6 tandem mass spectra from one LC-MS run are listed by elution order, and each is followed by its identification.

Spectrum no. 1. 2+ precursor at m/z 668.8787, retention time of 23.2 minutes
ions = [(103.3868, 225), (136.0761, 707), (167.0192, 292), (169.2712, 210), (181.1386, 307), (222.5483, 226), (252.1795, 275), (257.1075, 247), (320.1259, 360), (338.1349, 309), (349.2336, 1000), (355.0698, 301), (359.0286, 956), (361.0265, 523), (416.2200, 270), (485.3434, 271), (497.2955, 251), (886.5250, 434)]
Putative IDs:
#1 SSYIAASTAK(+8.01)PPK(+8.01) (prob. 0.90)
Ions assigned: 136.0761 -> Imm-Y | 252.1795 -> y2 | 320.1259 -> b3-H2O | 338.1349 -> b3 | 349.2336 -> y3 | 485.3434 -> y4 | 886.5250 -> y9

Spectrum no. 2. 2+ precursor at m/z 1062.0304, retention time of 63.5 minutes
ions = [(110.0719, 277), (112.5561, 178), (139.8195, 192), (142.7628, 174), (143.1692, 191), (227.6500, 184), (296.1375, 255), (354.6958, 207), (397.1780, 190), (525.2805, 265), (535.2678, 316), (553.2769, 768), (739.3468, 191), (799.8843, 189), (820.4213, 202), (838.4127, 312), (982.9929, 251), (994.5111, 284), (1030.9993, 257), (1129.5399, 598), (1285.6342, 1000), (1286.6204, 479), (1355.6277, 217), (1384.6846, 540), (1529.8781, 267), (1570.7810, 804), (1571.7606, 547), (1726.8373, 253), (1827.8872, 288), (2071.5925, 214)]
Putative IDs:
#1 GTHTGVWVGVSGSETSEALSR(+6.02) (prob. 0.90)
Ions assigned: 110.0719 -> Imm-H | 296.1375 -> b3 | 397.1780 -> b4 | 525.2805 -> a6 | 535.2678 -> b6-H2O | 553.2769 -> b6 | 739.3468 -> b7 | 820.4213 -> b8-H2O | 838.4127 -> b8 | 982.9929 -> y19++ | 994.5111 -> b10 | 1129.5399 -> y11 | 1285.6342 -> y13 | 1384.6846 -> y14 | 1570.7810 -> y15 | 1726.8373 -> y17 | 1827.8872 -> y18

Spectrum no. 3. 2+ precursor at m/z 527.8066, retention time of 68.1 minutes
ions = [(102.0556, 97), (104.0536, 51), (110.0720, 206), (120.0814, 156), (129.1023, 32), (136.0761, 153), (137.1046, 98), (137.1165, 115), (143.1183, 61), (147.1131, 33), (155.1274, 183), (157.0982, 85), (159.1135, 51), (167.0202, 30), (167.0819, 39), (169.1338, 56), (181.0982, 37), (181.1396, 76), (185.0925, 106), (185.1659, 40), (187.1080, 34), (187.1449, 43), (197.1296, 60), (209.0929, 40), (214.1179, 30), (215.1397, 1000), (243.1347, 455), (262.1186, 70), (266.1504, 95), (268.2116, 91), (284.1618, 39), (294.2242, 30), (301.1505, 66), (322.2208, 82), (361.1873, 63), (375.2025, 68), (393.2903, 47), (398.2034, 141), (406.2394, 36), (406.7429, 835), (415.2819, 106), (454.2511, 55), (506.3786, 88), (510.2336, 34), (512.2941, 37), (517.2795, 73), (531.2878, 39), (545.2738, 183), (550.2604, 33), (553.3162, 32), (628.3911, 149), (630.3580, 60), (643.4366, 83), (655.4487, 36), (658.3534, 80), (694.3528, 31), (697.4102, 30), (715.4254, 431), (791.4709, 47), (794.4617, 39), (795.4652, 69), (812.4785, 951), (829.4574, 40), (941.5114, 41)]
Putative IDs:
#1 IEPSVNFLK(+8.01) (prob. 0.99)
Ions assigned: 102.0556 -> Imm-E | 120.0814 -> Imm-F | 137.1165 -> y1-H2O | 155.1274 -> y1 | 157.0982 -> PS-CO internal | 159.1135 -> SV-CO internal | 167.0819 -> PS-H2O internal | 185.0925 -> PS internal | 187.1080 -> SV internal | 214.1179 -> VN internal | 215.1397 -> a2 | 243.1347 -> b2 | 262.1186 -> NF internal | 266.1504 -> PSV-H2O internal | 268.2116 -> y2 | 284.1618 -> PSV internal | 301.1505 -> SVN internal | 361.1873 -> VNF internal | 375.2025 -> NFL internal | 398.2034 -> PSVN internal | 406.7429 -> y7++ | 415.2819 -> y3 | 512.2941 -> y4-NH3 | 545.2738 -> PSVNF internal | 628.3911 -> y5 | 658.3534 -> PSVNFL internal | 697.4102 -> y6-H2O | 715.4254 -> y6 | 794.4617 -> y7-H2O | 812.4785 -> y7

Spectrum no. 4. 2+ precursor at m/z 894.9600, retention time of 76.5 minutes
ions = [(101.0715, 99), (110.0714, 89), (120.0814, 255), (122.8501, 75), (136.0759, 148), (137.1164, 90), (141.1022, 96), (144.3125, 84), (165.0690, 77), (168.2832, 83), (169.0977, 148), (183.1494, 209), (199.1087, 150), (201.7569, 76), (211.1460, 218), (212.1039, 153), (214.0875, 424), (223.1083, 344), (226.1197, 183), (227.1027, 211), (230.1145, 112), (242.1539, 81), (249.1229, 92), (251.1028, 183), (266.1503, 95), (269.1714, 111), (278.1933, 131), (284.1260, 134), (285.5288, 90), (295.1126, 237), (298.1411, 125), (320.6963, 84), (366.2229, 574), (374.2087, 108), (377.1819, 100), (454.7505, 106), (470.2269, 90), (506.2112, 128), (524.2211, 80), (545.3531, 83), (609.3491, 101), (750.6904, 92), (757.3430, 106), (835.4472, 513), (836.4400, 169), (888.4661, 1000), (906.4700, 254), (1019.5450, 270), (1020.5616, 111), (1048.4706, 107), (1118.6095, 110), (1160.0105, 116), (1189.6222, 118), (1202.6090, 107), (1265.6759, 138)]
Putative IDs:
#1 FM(+15.99)QTFVLAPEGSVPNK(+8.01) (prob. 0.99)
Ions assigned: 101.0715 -> Imm-Q | 120.0814 -> Imm-F | 137.1164 -> y1-H2O | 141.1022 -> AP-CO internal | 169.0977 -> AP internal | 199.1087 -> PE-CO internal | 212.1039 -> PN internal | 227.1027 -> PE internal | 230.1145 -> QT internal | 249.1229 -> TF internal | 269.1714 -> y2 | 284.1260 -> PEG internal | 295.1126 -> b2 | 298.1411 -> APE internal | 366.2229 -> y3 | 377.1819 -> QTF internal | 470.2269 -> PEGSV internal | 506.2112 -> b4-H2O | 524.2211 -> b4 | 609.3491 -> y6 | 835.4472 -> y8 | 888.4661 -> y9-H2O | 906.4700 -> y9 | 1019.5450 -> y10 | 1118.6095 -> y11 | 1265.6759 -> y12

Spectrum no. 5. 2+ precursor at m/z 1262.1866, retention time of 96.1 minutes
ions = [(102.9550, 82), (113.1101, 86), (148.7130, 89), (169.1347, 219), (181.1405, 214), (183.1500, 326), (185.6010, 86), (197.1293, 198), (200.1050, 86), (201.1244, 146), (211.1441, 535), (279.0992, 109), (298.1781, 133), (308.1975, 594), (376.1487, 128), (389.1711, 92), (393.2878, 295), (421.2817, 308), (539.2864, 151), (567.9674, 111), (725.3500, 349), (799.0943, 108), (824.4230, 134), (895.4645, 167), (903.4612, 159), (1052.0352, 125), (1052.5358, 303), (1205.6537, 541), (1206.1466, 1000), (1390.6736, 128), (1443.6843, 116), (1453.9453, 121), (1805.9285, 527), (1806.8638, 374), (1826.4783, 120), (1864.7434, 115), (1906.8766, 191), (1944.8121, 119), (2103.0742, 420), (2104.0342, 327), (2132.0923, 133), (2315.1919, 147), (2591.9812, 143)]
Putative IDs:
#1 LPPLPVTPGMEGAGVVIAVGEGVSDR(+6.02) (prob. 0.90)
Ions assigned: 169.1347 -> PV-CO internal | 181.1405 -> y1 | 183.1500 -> a2 | 197.1293 -> PV internal | 201.1244 -> VT internal | 211.1441 -> b2 | 298.1781 -> PVT internal | 308.1975 -> b3 | 393.2878 -> a4 | 421.2817 -> b4 | 539.2864 -> y5 | 725.3500 -> y7 | 824.4230 -> y8 | 895.4645 -> y9 | 903.4612 -> y19++ | 1052.0352 -> y22++ | 1052.5358 -> y22++ iso1 | 1205.6537 -> y25++ | 1206.1466 -> y25++ iso1 | 1805.9285 -> y19 | 2103.0742 -> y22

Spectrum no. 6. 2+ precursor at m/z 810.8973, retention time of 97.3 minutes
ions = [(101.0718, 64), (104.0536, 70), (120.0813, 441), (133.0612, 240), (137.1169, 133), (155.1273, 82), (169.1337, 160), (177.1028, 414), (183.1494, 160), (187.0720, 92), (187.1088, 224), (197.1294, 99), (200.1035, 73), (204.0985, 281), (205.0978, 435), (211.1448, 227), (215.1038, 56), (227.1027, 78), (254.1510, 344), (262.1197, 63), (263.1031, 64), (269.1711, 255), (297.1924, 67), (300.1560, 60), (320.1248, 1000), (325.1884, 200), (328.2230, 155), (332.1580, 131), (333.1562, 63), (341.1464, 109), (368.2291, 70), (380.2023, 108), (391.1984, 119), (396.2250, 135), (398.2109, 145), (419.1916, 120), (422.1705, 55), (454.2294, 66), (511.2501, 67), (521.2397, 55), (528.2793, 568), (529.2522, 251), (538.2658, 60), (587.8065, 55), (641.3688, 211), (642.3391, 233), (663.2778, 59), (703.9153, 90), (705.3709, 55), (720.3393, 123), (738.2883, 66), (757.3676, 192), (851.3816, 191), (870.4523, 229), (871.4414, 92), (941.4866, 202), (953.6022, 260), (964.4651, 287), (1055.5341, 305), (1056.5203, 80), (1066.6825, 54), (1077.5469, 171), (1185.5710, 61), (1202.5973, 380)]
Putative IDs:
#1 GFDVFNALDLMENK(+8.01) (prob. 0.99)
Ions assigned: 104.0536 -> Imm-M | 120.0813 -> Imm-F | 137.1169 -> y1-H2O | 155.1273 -> y1 | 177.1028 -> a2 | 187.1088 -> DV-CO internal | 205.0978 -> b2 | 215.1038 -> DV internal | 262.1197 -> FN internal | 263.1031 -> FD internal | 269.1711 -> y2 | 300.1560 -> ALD internal | 320.1248 -> b3 | 333.1562 -> FNA internal | 380.2023 -> y3-H2O | 391.1984 -> a4 | 398.2109 -> y3 | 419.1916 -> b4 | 511.2501 -> y4-H2O | 529.2522 -> y4 | 642.3391 -> y5 | 663.2778 -> b6-NH3 | 757.3676 -> y6 | 870.4523 -> y7 | 941.4866 -> y8 | 1055.5341 -> y9 | 1185.5710 -> y10-NH3 | 1202.5973 -> y10

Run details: The specimen is from Homo sapiens. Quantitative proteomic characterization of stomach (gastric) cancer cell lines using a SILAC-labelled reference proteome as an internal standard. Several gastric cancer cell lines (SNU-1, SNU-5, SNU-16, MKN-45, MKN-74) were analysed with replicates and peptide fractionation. Gastric cancer cell lysates mixed with a heavy SILAC-labelled reference proteome, digested, peptides fractionated, and fractions analysed by LC-MS/MS on a Q Exactive. The protease used was trypsin. The fragmentation method was HCD, and the measurements were made on Q Exactive.